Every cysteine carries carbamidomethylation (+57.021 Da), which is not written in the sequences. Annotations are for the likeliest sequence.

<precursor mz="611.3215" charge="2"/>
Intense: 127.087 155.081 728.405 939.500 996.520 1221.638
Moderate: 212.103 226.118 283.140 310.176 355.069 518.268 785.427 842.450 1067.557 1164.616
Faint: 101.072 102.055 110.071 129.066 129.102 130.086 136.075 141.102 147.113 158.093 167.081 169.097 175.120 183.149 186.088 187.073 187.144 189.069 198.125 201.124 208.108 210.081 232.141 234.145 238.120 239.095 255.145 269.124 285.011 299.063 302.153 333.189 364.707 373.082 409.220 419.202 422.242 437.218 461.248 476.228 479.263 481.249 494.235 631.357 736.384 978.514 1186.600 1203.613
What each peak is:
immonium Q	101.072
a2	127.087
int(AG)	129.066
int(PA-CO)	141.102
b2	155.081
y1-NH3	158.093
int(PA)	169.097
y1	175.120
int(GQ)	186.088
a3	198.125
b3-H2O	208.108
int(GPG)	212.103
b3	226.118
y2	232.141
a4	255.145
int(GPGG)	269.124
b4	283.140
y3	333.189
y7²⁺	364.707
a6	409.220
b6-H2O	419.202
int(PGGPI)	422.242
b6	437.218
y4	461.248
b7-H2O	476.228
int(PGGPIG)	479.263
b7	494.235
y5	518.268
y6	631.357
y7	728.405
y8	785.427
y9	842.450
y10	939.500
y11-H2O	978.514
y11	996.520
y12	1067.557
y13	1164.616
precursor	1221.638
Ranking: {"GPAGPGGPIGQTGR": "high"}
Elemental formula: C51H84N18O17
Calculated mass: 1220.6262 Da
Mass error: +1.9 ppm
Bond coverage: 13 of 13
Protein's organism: Danio rerio
Observed mass: 1220.628 Da

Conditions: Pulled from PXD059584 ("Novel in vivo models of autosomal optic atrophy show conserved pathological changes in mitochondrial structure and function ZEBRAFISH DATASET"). Sample species: Danio rerio. Conditions of this sample: material: larval heads. Protein cleavage by trypsin. Data were collected on Q Exactive. Fragment peaks have been charge-reduced to 1+ wherever their charge could be determined.